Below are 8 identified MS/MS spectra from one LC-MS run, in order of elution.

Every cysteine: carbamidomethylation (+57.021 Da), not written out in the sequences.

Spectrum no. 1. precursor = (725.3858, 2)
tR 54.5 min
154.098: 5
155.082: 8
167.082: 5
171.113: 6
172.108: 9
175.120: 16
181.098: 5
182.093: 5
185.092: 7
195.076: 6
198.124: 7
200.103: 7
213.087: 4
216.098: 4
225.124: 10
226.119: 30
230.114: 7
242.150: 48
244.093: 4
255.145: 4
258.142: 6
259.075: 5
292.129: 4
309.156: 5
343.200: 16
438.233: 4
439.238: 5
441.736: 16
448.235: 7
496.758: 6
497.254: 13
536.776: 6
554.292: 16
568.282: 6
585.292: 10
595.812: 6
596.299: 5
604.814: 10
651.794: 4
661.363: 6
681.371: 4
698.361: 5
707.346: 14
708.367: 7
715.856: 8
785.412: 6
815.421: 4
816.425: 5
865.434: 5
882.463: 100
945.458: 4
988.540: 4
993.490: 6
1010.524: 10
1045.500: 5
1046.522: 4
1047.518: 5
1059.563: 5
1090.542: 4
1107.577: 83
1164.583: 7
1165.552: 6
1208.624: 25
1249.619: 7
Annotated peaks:
y1 +R: 175.120
y3 +CI: 448.235
y4 +H: 585.292
y6 +SL: 785.412
y7 +P: 882.463
y7++: 441.736
y8 +Q: 1010.524
y9 +P: 1107.577
y9++: 554.292
y10 +T: 1208.624
y10++: 604.814
b2 +LQ: 242.150
b3 +T: 343.200
y7-NH3: 865.434
y8-NH3: 993.490
y8-H2O++: 496.758
y8-NH3++: 497.254
y9-NH3: 1090.542
y10-H2O++: 595.812
y10-NH3++: 596.299
b2-NH3: 225.124
int PS-H2O: 167.082
int PS: 185.092
int PQ-CO: 198.124
int PQ: 226.119
int QT: 230.114
Candidate sequences:
#1 LQTPQPSLHCIR - 99%
Monoisotopic mass: 1448.7558 Da
Share of listed intensity explained: 69%

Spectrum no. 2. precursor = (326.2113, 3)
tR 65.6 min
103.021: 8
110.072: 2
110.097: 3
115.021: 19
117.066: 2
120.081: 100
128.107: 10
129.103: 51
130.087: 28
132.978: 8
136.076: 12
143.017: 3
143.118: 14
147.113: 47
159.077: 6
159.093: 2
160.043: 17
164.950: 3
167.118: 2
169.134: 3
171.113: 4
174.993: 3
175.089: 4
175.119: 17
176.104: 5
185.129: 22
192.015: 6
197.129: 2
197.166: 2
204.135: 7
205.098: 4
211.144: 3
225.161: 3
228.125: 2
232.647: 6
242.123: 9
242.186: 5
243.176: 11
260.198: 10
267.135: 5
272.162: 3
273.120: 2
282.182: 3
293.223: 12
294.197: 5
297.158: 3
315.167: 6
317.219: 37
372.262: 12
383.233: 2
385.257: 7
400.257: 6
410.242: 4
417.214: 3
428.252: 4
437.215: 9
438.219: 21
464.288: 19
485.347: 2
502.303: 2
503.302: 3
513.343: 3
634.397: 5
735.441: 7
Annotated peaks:
y1 +K: 147.113
y2 +L: 260.198
y3 +G: 317.219
y4 +F: 464.288
y4++: 232.647
y6 +GL: 634.397
y7 +T: 735.441
b2 +LK: 242.186
b4 +TG: 400.257
b5 +L: 513.343
y1-H2O: 129.103
y1-NH3: 130.087
b2-NH3: 225.161
b4-NH3: 383.233
a4: 372.262
a5: 485.347
int GL-CO: 143.118
int TG: 159.077
int GL: 171.113
int FG: 205.098
int TGL: 272.162
imm. F: 120.081
Candidate sequences:
#1 LKTGLFGLK - 99%
Monoisotopic mass: 975.6117 Da
Share of listed intensity explained: 57%

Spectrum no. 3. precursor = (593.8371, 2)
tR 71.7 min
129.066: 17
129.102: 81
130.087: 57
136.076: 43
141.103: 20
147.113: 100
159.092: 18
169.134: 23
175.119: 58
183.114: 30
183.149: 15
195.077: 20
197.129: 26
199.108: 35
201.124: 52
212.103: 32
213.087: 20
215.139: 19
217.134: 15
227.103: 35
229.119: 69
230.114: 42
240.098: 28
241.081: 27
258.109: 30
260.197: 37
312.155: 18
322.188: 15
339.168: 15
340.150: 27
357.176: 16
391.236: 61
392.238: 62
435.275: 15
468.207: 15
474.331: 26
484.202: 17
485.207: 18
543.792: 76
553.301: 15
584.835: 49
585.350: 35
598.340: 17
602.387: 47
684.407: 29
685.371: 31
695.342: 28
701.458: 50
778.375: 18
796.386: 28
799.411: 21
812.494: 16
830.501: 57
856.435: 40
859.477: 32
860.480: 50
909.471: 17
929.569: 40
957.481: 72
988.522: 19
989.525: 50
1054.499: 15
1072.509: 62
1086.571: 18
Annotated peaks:
y1 +K: 147.113
y2 +I: 260.197
y4 +TL: 474.331
y5 +Q: 602.387
y6 +V: 701.458
y7 +E: 830.501
y8 +V: 929.569
b2 +QE: 258.109
b3 +V: 357.176
y1-H2O: 129.102
y1-NH3: 130.087
y7-H2O: 812.494
b2-H2O: 240.098
b2-NH3: 241.081
b3-H2O: 339.168
b3-NH3: 340.150
b4-H2O: 468.207
b6-H2O: 695.342
b7-H2O: 796.386
b8-H2O: 909.471
a2: 230.114
p-H2O++: 584.835
Candidate sequences:
#1 QEVEVQTLIK - 99%
Monoisotopic mass: 1185.6605 Da
Share of listed intensity explained: 38%
Further peaks fit a co-eluting peptide: IDTGNSYLFR (2+, m/z 593.30): y1 175.119, b2 229.119, y2 322.188, y3 435.275, y4 598.340, y5 685.371, y6 799.411, y7 856.435, y8 957.481, y9 1072.509

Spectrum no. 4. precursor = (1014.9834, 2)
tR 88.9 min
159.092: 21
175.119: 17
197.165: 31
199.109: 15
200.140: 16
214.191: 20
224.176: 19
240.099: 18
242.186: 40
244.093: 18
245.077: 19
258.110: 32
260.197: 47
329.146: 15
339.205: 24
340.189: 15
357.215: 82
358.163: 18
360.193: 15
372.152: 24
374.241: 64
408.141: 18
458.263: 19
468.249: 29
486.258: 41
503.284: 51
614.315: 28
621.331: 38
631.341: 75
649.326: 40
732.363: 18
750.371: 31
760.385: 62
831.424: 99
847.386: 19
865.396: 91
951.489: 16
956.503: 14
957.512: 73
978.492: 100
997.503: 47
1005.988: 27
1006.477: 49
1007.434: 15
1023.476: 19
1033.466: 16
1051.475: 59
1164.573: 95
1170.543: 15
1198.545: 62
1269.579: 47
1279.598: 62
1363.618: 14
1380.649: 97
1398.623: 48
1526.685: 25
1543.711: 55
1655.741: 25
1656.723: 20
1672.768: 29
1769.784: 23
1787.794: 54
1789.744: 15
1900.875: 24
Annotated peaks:
y2 +IK: 260.197
y3 +N: 374.241
y4 +E: 503.284
y5 +Q: 631.341
y6 +E: 760.385
y7 +A: 831.424
y8 +F: 978.492
y9 +W: 1164.573
y10 +D: 1279.598
y11 +T: 1380.649
y12 +Y: 1543.711
y13 +E: 1672.768
y14 +D: 1787.794
y15 +L: 1900.875
b2 +KL: 242.186
b3 +D: 357.215
b4 +E: 486.258
b5 +Y: 649.326
b6 +T: 750.371
b7 +D: 865.396
b8 +W: 1051.475
b9 +F: 1198.545
b10 +A: 1269.579
b11 +E: 1398.623
b12 +Q: 1526.685
b13 +E: 1655.741
b14 +N: 1769.784
y5-NH3: 614.315
y11-NH3: 1363.618
b2-H2O: 224.176
b3-H2O: 339.205
b3-NH3: 340.189
b4-H2O: 468.249
b6-H2O: 732.363
b7-H2O: 847.386
b8-H2O: 1033.466
a2: 214.191
a4: 458.263
a8: 1023.476
a9: 1170.543
p-H2O++: 1005.988
p-NH3++: 1006.477
int EQ-H2O: 240.099
int EN: 244.093
int DE: 245.077
int EQ: 258.110
int AEQ: 329.146
int LDE: 358.163
int QEN: 372.152
int DEY: 408.141
imm. W: 159.092
Candidate sequences:
#1 KLDEYTDWFAEQENIK - 99%
Monoisotopic mass: 2027.9476 Da
Share of listed intensity explained: 86%

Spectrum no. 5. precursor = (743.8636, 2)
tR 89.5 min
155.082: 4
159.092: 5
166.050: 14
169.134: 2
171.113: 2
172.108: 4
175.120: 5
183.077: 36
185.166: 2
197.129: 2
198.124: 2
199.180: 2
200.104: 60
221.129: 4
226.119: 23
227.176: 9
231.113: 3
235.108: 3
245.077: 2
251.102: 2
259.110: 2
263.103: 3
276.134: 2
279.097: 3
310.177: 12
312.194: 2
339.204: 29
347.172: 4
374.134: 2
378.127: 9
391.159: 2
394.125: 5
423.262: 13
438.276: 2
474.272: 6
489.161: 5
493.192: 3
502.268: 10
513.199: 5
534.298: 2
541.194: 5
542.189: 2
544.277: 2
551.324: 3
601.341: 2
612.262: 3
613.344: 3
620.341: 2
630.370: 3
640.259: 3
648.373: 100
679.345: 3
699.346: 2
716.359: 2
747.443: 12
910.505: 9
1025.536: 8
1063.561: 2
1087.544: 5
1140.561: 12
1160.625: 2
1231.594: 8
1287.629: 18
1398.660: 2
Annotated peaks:
y2 +YK: 310.177
y3 +L: 423.262
y4 +Q: 551.324
y5 +P: 648.373
y6 +V: 747.443
y7 +Y: 910.505
y8 +D: 1025.536
y9 +D: 1140.561
y10 +F: 1287.629
b2 +AQ: 200.104
b3 +F: 347.172
y4-NH3: 534.298
y11-NH3: 1398.660
y11-H2O++: 699.346
b2-NH3: 183.077
a2: 172.108
int VP-CO: 169.134
int VP: 197.129
int PQ-CO: 198.124
int PQ: 226.119
int FD-CO: 235.108
int DY-CO: 251.102
int FD: 263.103
int QF: 276.134
int DY: 279.097
int PQL: 339.204
int QFD: 391.159
int DDY: 394.125
int VPQL: 438.276
int DDYV: 493.192
int PQLY: 502.268
int FDDY: 541.194
Candidate sequences:
#1 AQFDDYVPQLYK - 99%
Monoisotopic mass: 1485.7140 Da
Share of listed intensity explained: 76%

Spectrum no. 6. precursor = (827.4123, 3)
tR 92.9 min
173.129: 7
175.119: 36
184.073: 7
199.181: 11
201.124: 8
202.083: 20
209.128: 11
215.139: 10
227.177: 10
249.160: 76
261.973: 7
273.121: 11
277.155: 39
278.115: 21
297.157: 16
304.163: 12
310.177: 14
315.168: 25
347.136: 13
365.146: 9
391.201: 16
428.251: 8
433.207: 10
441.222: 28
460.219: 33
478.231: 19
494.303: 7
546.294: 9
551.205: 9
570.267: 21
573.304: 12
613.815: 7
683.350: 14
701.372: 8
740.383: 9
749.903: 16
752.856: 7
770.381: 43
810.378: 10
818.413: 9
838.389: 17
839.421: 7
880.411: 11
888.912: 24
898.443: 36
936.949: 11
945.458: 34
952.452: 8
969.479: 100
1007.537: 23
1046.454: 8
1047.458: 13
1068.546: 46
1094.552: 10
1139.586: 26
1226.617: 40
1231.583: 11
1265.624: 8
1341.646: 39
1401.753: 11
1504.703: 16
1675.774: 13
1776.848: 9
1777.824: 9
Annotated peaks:
y1 +R: 175.119
y2 +E: 304.163
y3 +H: 441.222
y4 +E: 570.267
y5 +L: 683.350
y6 +S: 770.381
y7 +Q: 898.443
y8 +A: 969.479
y9 +V: 1068.546
y11 +SA: 1226.617
y11++: 613.815
y13 +YD: 1504.703
y13++: 752.856
y15 +GN: 1675.774
y15++: 838.389
y16++ +T: 888.912
y17++ +L: 945.458
b2 +LY: 277.155
b3 +N: 391.201
b4 +S: 478.231
b10: 1139.586
b12 +DS: 1341.646
y8-NH3: 952.452
y17-NH3++: 936.949
b4-H2O: 460.219
b5-H2O: 573.304
a2: 249.160
int SI-CO: 173.129
int NS-H2O: 184.073
int IL-CO: 199.181
int SI: 201.124
int NS: 202.083
int LT: 215.139
int IL: 227.177
int TGN: 273.121
int YN: 278.115
int NSI-H2O: 297.157
int NSI: 315.168
int YNS-H2O: 347.136
int YNS: 365.146
int NSIL: 428.251
Candidate sequences:
#1 LYNSILTGNYDSAVAQSLEHER - 90%
Monoisotopic mass: 2479.1979 Da
Share of listed intensity explained: 80%

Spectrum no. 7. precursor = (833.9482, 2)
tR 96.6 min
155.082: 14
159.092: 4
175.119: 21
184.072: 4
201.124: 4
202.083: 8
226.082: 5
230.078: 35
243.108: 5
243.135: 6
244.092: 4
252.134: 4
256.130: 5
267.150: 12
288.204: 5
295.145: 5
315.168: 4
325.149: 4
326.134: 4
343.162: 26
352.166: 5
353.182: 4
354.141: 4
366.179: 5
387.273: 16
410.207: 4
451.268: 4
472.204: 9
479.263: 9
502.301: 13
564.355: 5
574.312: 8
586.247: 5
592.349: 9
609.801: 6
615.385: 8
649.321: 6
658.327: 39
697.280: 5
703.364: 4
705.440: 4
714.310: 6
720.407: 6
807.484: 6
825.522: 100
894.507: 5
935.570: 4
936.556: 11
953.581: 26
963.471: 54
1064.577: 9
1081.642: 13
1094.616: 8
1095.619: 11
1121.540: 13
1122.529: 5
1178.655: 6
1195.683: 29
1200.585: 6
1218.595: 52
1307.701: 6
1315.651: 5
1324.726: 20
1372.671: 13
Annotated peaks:
y1 +R: 175.119
y2 +I: 288.204
y3 +V: 387.273
y4 +D: 502.301
y5 +L: 615.385
y7 +PL: 825.522
y8 +Q: 953.581
y9 +Q: 1081.642
y10 +N: 1195.683
y11 +E: 1324.726
b2 +ND: 230.078
b3 +L: 343.162
b4 +E: 472.204
b5 +N: 586.247
b6 +Q: 714.310
y8-H2O: 935.570
y8-NH3: 936.556
y10-NH3: 1178.655
y11-NH3: 1307.701
b3-H2O: 325.149
b3-NH3: 326.134
b6-NH3: 697.280
a2: 202.083
a3: 315.168
int EN-H2O: 226.082
int NQ: 243.108
int LE: 243.135
int EN: 244.092
Candidate sequences:
#1 NDLENQQPLLDVIR - 90%
Monoisotopic mass: 1665.8686 Da
Share of listed intensity explained: 53%
Further peaks fit a co-eluting peptide: FFGPPGTPYEGGVWR (2+, m/z 833.91): b2 295.145, b3 352.166, y5 574.312, y8 963.471, y10 1121.540, y11 1218.595, y12 1315.651, y13 1372.671

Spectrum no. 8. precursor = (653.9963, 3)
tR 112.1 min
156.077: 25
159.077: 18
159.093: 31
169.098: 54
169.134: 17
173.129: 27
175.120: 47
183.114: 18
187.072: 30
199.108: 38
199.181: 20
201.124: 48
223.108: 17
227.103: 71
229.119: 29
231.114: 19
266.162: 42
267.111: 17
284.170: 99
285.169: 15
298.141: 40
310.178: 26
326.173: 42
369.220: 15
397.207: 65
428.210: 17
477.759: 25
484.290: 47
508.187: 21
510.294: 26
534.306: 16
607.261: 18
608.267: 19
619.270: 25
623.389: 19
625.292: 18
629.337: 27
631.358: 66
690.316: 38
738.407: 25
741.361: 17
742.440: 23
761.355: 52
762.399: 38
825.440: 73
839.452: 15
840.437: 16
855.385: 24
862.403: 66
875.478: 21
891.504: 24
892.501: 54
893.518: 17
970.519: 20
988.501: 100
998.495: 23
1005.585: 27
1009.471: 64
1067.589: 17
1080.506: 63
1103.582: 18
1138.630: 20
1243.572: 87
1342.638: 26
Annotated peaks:
y2 +YK: 310.178
y3 +S: 397.207
y3++: 199.108
y4 +L: 510.294
y6 +DL: 738.407
y7 +S: 825.440
y8 +Y: 988.501
b7: 625.292
b7-NH3: 608.267
Candidate sequences:
#1 NGPVEGAFTVYSDLLSYK - 90%
Monoisotopic mass: 1958.9626 Da
Share of listed intensity explained: 18%

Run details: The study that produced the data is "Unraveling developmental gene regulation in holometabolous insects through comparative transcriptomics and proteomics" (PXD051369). Origin (species): Bombyx mori. Sample conditions: material: whole animal; time: pupa, day 3 post-pupation; stage: pupa. The proteins had been digested by trypsin. The measurements used Orbitrap Exploris 480 as the mass spectrometer and HCD for fragmentation.